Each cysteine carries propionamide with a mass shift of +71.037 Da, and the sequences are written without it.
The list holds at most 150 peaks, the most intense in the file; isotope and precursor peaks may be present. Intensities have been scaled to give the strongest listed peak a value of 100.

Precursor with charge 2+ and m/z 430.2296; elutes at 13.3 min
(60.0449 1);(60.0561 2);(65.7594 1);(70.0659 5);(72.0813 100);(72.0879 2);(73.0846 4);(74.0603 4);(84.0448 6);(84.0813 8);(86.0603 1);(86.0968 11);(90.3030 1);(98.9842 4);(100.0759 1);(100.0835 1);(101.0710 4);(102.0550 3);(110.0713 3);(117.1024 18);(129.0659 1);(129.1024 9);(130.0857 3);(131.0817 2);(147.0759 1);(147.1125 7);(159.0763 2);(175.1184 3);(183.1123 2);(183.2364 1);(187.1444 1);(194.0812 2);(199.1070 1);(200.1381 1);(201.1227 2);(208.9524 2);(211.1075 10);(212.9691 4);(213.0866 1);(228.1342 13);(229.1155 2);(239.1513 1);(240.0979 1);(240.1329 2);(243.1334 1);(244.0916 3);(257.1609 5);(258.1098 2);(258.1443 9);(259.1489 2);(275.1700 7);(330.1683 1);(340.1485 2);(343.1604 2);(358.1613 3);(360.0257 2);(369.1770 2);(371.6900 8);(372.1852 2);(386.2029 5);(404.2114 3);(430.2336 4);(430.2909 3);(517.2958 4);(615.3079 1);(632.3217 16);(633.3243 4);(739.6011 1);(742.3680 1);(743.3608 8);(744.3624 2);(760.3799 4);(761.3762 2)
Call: VQDLEQK (high)
PTMs: none
Monoisotopic mass: 858.4447 Da
Matched intensity: 76%
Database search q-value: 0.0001
Protein's organism: Bos taurus
Residues whose order the peaks leave open: none
Peak annotations: 147.1125 is y1 | 275.1700 is y2 | 404.2114 is y3 | 517.2958 is y4 | 632.3217 is y5 | 760.3799 is y6 | 228.1342 is b2 | 343.1604 is b3 | 129.1024 is y1-H2O | 130.0857 is y1-NH3 | 257.1609 is y2-H2O | 258.1443 is y2-NH3 | 386.2029 is y3-H2O | 742.3680 is y6-H2O | 743.3608 is y6-NH3 | 371.6900 is y6-H2O^2 | 211.1075 is b2-NH3 | 200.1381 is a2 | 201.1227 is int(DL-CO) | 229.1155 is int(DL) | 240.0979 is int(EQ-H2O) | 243.1334 is int(LE) | 244.0916 is int(QD) | 258.1098 is int(EQ) | 340.1485 is int(DLE-H2O) | 358.1613 is int(DLE) | 72.0813 is imm. V | 84.0448 is imm. E-H2O | 84.0813 is imm. K-NH3 | 86.0968 is imm. L/I | 101.0710 is imm. Q | 102.0550 is imm. E | 73.0846 is imm. V 13C | 259.1489 is y2-NH3 13C | 633.3243 is y5 13C | 744.3624 is y6-NH3 13C | 761.3762 is y6 13C

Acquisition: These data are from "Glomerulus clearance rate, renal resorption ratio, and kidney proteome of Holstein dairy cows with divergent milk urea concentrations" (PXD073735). Sample: Bos taurus. Conditions of this sample: strain: German Holstein; material: kidney cortex and medulla; medium: total mixed ration, 15% crude protein. The protease used was trypsin. Spectra were acquired on Q Exactive HF.